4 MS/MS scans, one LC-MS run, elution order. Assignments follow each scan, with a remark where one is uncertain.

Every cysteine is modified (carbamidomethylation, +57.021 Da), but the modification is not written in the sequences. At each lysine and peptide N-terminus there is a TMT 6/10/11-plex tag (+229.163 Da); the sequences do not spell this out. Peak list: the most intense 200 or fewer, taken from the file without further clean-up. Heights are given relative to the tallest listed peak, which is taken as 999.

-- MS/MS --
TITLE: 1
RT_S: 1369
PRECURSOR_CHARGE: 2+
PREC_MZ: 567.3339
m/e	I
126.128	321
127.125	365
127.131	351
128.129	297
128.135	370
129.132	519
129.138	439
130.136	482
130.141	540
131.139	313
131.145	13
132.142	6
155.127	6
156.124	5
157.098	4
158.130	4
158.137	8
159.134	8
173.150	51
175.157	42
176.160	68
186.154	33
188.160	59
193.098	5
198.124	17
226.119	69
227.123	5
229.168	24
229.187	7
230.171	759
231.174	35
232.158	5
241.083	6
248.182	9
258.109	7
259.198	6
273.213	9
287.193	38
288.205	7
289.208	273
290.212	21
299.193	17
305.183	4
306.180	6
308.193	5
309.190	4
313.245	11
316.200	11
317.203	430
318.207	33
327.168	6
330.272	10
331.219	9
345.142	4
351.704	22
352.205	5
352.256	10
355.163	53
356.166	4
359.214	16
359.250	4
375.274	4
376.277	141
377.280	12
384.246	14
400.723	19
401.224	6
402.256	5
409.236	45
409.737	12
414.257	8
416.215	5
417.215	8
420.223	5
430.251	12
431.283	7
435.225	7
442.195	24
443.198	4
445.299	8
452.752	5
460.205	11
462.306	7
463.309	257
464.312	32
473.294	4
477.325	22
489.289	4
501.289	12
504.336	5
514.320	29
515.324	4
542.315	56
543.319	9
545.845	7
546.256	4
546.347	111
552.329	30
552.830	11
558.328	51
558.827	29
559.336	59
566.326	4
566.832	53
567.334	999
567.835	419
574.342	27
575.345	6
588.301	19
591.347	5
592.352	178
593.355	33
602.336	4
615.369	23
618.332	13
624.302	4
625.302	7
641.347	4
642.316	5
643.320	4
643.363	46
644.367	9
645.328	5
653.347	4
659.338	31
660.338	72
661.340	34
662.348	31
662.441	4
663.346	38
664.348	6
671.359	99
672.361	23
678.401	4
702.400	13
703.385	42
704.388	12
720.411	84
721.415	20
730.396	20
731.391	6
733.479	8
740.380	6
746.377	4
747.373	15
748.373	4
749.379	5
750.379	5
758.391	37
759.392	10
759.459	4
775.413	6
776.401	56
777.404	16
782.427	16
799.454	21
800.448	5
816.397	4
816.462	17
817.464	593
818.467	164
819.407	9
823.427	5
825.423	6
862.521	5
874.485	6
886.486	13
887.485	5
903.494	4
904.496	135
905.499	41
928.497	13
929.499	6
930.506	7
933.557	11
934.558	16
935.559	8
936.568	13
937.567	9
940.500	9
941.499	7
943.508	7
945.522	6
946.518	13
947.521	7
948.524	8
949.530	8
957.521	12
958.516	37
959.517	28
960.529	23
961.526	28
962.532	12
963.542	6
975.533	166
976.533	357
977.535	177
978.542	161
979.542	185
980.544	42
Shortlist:
  SPTAGDK (confidence 0.55)
Ions assigned:
126.13 reporter
127.13 reporter
127.13 reporter
128.13 reporter
128.14 reporter
129.13 reporter
129.14 reporter
130.14 reporter
130.14 reporter
131.14 reporter
131.15 reporter
132.14 reporter 13C
230.17 whole tag
231.17 whole tag 13C
289.21 a1
290.21 a1 13C
317.20 b1
318.21 b1 13C
327.17 int PTAG
345.14 int TAGD
351.70 y5-H2O²⁺
352.21 y5-H2O²⁺ 13C
359.25 y1-NH3
376.28 y1
377.28 y1 13C
400.72 y6-NH3²⁺
401.22 y6-NH3²⁺ 13C
409.24 y6²⁺
409.74 y6²⁺ 13C
414.26 b2
442.20 int PTAGD
443.20 int PTAGD 13C
473.29 y2-H2O
558.33 precursor-H2O²⁺
558.83 precursor-H2O²⁺ 13C
567.33 precursor²⁺
567.84 precursor²⁺ 13C
602.34 y4-NH3
615.37 a5
643.36 b5
644.37 b5 13C
702.40 y5-H2O
703.39 y5-NH3
704.39 y5-NH3 13C
720.41 y5
721.42 y5 13C
730.40 a6
740.38 b6-H2O
758.39 b6
759.39 b6 13C
799.45 y6-H2O
817.46 y6
818.47 y6 13C

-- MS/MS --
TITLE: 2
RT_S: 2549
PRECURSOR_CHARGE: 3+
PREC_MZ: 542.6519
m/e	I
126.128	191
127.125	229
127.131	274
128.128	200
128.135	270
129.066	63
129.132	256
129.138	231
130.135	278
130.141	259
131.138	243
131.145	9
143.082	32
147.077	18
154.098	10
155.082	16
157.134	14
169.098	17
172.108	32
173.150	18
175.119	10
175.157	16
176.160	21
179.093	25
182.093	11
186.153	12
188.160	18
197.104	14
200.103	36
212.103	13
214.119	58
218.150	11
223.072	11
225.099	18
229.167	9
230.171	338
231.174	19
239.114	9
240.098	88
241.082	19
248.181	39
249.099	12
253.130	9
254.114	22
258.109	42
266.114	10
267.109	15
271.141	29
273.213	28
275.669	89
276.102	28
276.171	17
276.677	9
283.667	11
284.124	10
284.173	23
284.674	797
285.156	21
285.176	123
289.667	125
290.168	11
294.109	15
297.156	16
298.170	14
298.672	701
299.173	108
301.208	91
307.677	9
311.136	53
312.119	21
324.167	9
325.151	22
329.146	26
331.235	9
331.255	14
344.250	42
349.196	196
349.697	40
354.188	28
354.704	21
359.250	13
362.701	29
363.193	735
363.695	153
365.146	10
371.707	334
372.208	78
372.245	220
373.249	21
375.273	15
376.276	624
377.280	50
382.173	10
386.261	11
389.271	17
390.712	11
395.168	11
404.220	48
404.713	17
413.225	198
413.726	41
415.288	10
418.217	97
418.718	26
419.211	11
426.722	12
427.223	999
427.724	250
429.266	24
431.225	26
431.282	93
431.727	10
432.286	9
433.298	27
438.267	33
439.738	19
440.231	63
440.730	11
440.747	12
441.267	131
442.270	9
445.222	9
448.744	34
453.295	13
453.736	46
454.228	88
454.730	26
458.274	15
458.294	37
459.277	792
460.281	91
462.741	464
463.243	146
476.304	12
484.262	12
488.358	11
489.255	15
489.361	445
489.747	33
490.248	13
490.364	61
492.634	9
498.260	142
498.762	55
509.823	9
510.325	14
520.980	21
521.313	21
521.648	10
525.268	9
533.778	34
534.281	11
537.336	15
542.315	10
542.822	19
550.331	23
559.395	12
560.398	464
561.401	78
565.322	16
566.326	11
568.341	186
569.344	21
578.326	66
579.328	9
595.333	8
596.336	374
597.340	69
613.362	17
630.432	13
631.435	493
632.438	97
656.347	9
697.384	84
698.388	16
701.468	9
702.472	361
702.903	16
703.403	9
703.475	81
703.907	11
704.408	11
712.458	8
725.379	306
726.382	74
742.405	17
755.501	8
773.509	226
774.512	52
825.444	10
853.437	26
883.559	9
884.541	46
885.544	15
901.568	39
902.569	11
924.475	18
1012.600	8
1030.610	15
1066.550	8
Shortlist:
  AASHEQAAAALK (confidence 0.99)
Ions assigned:
126.13 reporter
127.13 reporter
127.13 reporter
128.13 reporter
128.14 reporter
129.13 reporter
129.14 reporter
130.14 reporter
130.14 reporter
131.14 reporter
131.15 reporter
143.08 int AA
172.11 int QA-CO
197.10 int SH-CO
200.10 int QA
214.12 int AAA
225.10 int SH
230.17 whole tag
231.17 whole tag 13C
239.11 int HE-CO
240.10 int EQ-H2O
249.10 int HE-H2O
258.11 int EQ
267.11 int HE
271.14 int QAA
273.21 a1
285.16 int AAAA
289.67 b4-H2O²⁺
290.17 b4-H2O²⁺ 13C
298.67 b4²⁺
299.17 b4²⁺ 13C
301.21 b1
311.14 int EQA-H2O
329.15 int EQA
344.25 a2
354.19 b5-H2O²⁺
359.25 y1-NH3
363.19 b5²⁺
363.70 b5²⁺ 13C
372.25 b2
373.25 b2 13C
376.28 y1
377.28 y1 13C
395.17 int HEQ
418.22 b6-H2O²⁺
418.72 b6-H2O²⁺ 13C
427.22 b6²⁺
427.72 b6²⁺ 13C
431.28 a3
432.29 a3 13C
441.27 b3-H2O
442.27 b3-H2O 13C
453.74 b7-H2O²⁺
454.23 b7-NH3²⁺
454.73 b7-NH3²⁺ 13C
459.28 b3
460.28 b3 13C
462.74 b7²⁺
463.24 b7²⁺ 13C
489.26 b8-H2O²⁺
489.36 y2
489.75 b8-NH3²⁺
490.25 b8-NH3²⁺ 13C
490.36 y2 13C
498.26 b8²⁺
498.76 b8²⁺ 13C
525.27 b9-NH3²⁺
533.78 b9²⁺
534.28 b9²⁺ 13C
560.40 y3
561.40 y3 13C
568.34 a4
569.34 a4 13C
578.33 b4-H2O
579.33 b4-H2O 13C
596.34 b4
597.34 b4 13C
631.44 y4
632.44 y4 13C
697.38 a5
698.39 a5 13C
702.47 y5
703.48 y5 13C
725.38 b5
726.38 b5 13C
773.51 y6
774.51 y6 13C
825.44 a6
853.44 b6
884.54 y7-NH3
885.54 y7-NH3 13C
901.57 y7
902.57 y7 13C
924.48 b7
1012.60 y8-H2O
1030.61 y8
1066.55 b9

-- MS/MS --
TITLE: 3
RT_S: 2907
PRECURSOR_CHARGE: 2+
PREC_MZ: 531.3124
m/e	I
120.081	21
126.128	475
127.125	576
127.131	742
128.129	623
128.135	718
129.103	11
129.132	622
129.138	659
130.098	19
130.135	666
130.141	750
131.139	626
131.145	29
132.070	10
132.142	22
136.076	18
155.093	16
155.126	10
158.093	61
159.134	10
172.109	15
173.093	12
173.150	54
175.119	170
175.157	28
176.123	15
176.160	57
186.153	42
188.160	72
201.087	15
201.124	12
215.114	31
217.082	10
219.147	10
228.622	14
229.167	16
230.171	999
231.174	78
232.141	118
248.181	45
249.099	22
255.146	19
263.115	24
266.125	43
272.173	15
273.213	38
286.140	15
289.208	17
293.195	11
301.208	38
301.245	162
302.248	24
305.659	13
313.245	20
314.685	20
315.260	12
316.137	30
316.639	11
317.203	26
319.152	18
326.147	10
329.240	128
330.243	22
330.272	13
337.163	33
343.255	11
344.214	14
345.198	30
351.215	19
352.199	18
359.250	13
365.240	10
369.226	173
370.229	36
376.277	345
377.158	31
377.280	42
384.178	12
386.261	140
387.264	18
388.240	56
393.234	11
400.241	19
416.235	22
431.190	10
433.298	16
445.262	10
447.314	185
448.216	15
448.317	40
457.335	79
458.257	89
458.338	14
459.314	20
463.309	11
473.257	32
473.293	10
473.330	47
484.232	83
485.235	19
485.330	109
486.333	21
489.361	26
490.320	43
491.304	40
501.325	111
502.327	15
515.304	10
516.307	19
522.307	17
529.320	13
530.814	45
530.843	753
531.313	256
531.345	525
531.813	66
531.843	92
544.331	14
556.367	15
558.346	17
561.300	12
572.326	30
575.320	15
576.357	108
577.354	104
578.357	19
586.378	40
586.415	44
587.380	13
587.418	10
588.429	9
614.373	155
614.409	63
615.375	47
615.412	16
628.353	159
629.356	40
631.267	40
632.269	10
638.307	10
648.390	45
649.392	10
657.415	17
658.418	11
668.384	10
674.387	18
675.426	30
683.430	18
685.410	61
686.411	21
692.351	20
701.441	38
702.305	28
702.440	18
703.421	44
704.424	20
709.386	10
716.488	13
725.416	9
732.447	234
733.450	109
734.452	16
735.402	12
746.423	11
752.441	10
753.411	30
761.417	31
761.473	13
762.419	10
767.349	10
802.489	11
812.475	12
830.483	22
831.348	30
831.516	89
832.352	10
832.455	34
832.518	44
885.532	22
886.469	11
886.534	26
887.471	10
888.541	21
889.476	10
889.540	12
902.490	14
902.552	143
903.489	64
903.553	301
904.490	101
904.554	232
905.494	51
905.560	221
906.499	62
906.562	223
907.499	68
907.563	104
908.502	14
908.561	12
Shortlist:
  ASLISEGR (confidence 0.90)
Ions assigned:
126.13 reporter
127.13 reporter
127.13 reporter
128.13 reporter
128.14 reporter
129.13 reporter
129.14 reporter
130.14 reporter
130.14 reporter
131.14 reporter
131.15 reporter
132.14 reporter 13C
158.09 y1-NH3
175.12 y1
176.12 y1 13C
215.11 y2-NH3
230.17 whole tag
231.17 whole tag 13C
232.14 y2
273.21 a1
301.21 b1
388.24 b2
431.19 y4-NH3
448.22 y4
473.33 a3
501.33 b3
502.33 b3 13C
522.31 precursor-H2O²⁺
531.31 precursor²⁺
531.81 precursor²⁺ 13C
561.30 y5
586.42 a4
587.42 a4 13C
614.41 b4
615.41 b4 13C
674.39 y6
683.43 b5-H2O
701.44 b5
702.44 b5 13C
761.42 y7
762.42 y7 13C
802.49 a6
812.48 b6-H2O
830.48 b6

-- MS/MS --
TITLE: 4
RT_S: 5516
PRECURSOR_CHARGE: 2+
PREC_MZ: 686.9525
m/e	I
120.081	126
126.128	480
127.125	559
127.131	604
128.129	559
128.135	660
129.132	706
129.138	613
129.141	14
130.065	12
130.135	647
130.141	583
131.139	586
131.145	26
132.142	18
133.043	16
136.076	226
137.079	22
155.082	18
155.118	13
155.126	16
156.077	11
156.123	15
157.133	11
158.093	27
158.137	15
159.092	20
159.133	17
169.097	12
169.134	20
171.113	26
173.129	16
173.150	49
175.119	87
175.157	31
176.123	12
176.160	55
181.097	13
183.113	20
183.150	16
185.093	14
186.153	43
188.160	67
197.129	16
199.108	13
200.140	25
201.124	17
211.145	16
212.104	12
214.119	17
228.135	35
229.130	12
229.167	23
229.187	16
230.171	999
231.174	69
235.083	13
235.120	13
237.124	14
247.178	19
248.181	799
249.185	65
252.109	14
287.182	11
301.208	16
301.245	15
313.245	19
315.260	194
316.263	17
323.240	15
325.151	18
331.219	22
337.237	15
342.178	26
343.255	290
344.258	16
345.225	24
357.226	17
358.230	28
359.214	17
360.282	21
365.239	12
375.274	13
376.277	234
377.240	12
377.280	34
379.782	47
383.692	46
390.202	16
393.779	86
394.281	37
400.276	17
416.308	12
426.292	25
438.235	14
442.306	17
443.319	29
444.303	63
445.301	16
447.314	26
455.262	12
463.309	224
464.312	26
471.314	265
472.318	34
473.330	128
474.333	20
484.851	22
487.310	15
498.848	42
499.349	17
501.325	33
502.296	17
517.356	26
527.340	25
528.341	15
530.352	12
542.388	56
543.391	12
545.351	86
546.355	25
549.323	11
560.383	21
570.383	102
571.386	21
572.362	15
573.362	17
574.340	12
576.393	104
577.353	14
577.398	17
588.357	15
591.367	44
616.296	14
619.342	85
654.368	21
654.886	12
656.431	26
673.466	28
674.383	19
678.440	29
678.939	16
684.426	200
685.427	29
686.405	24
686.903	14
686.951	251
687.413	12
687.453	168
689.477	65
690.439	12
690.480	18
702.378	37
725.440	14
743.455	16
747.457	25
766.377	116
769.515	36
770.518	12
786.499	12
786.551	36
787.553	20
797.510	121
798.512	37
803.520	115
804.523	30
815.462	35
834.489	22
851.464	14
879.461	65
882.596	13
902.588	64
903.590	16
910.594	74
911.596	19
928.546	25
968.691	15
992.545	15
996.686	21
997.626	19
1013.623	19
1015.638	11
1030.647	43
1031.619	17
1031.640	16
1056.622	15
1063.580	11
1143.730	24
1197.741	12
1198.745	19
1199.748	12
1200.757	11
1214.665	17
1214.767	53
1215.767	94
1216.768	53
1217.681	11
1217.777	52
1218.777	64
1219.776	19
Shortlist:
  LQVNLLSK (confidence 0.99)
Ions assigned:
126.13 reporter
127.13 reporter
127.13 reporter
128.13 reporter
128.14 reporter
129.13 reporter
129.14 reporter
129.14 reporter
130.14 reporter
130.14 reporter
131.14 reporter
131.15 reporter
132.14 reporter 13C
230.17 whole tag
231.17 whole tag 13C
315.26 a1
316.26 a1 13C
342.18 int QVN
343.26 b1
344.26 b1 13C
376.28 y1
377.28 y1 13C
443.32 a2
445.30 y2-H2O
455.26 int QVNL
463.31 y2
464.31 y2 13C
471.31 b2
472.32 b2 13C
542.39 a3
543.39 a3 13C
570.38 b3
571.39 b3 13C
576.39 y3
577.40 y3 13C
656.43 a4
678.44 precursor-NH3²⁺
678.94 precursor-NH3²⁺ 13C
684.43 b4
685.43 b4 13C
686.95 precursor²⁺
687.45 precursor²⁺ 13C
689.48 y4
690.48 y4 13C
769.52 a5
770.52 a5 13C
786.50 y5-NH3
797.51 b5
798.51 b5 13C
803.52 y5
804.52 y5 13C
882.60 a6
902.59 y6
903.59 y6 13C
910.59 b6
911.60 b6 13C
997.63 b7
1013.62 y7-NH3
1030.65 y7

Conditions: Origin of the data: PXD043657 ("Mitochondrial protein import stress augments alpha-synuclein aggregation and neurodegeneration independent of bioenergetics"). The analysed material came from Mus musculus. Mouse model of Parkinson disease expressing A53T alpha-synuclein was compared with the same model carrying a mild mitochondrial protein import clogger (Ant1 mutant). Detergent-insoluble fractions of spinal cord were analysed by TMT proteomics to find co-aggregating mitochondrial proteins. Sample conditions: material: spinal cord, Triton X-100 insoluble fraction; extract: 0.5% Triton X-100 insoluble fraction. Digestion protease: trypsin. Measured on Orbitrap Fusion Lumos.